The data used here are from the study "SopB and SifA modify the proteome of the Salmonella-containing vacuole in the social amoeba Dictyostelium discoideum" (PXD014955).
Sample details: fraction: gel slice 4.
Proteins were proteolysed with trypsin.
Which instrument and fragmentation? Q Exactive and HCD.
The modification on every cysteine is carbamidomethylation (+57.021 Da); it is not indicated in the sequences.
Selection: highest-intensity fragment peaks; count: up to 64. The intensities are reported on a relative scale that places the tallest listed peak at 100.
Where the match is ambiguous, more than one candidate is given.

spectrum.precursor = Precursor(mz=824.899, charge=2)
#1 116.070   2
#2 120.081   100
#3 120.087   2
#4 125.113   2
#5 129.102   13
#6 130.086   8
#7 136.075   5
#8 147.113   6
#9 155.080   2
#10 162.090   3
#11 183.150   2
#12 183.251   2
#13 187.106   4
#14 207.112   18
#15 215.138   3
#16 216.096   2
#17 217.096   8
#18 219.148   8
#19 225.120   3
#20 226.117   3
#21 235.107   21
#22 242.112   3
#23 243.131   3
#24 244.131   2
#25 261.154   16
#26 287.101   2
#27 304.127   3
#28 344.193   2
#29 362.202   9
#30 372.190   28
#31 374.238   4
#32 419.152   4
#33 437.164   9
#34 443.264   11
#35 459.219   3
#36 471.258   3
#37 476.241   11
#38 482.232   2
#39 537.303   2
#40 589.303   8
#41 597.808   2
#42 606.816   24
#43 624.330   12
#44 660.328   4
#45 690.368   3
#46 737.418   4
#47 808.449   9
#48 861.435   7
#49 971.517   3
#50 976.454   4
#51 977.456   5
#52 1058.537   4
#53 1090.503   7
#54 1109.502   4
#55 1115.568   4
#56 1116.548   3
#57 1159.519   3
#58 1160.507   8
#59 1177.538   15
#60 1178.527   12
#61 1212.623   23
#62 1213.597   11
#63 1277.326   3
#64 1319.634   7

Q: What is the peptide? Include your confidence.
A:
1. FSSDPGSYAISYLNK [0.99]

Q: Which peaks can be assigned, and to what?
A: imm(F) 120.081, y1-H2O 129.102, y1-NH3 130.086, imm(Y) 136.075, y1 147.113, int(PG) 155.080, a2 207.112, b2-H2O 217.096, b2 235.107, int(PGS) 242.112, y2-NH3 244.131, y2 261.154, b3-H2O 304.127, y3 374.238, b4-H2O 419.152, b4 437.164, y4 537.303, y11-H2O^2+ 597.808, y11^2+ 606.816, y5 624.330, y6 737.418, y7 808.449, y8 971.517, y9 1058.537, y10 1115.568, y11 1212.623

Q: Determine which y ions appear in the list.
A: y1, y2, y3, y4, y5, y6, y7, y8, y9, y10 and y11.